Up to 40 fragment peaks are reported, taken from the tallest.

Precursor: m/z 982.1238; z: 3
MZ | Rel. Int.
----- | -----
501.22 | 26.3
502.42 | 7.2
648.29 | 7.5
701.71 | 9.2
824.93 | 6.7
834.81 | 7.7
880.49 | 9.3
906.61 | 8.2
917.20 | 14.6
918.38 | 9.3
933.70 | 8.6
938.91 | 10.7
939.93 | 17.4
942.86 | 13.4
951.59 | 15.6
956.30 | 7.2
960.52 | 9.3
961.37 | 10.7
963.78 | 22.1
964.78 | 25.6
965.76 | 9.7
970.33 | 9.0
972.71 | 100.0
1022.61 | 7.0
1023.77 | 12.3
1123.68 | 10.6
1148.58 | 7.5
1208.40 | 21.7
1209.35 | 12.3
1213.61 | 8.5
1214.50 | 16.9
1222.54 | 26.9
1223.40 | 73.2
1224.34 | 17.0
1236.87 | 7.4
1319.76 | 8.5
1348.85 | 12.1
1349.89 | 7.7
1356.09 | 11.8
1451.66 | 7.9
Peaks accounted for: none
Proposed sequence: no reliable match
Measured neutral mass: 2943.350 Da

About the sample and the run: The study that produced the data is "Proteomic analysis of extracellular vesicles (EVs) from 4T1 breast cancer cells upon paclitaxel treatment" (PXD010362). The sample was prepared from Mus musculus. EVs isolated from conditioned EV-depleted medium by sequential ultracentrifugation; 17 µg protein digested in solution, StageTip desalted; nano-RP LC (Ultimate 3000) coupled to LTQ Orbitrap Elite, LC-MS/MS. Experimental condition: strain: 4T1; material: extracellular vesicles; treatment: vehicle (cremophor); time: 72 h; medium: EV-depleted medium with 5% FBS. The mass spectrometer was LTQ Orbitrap Elite. Fragment tolerance: 0.5 m/z.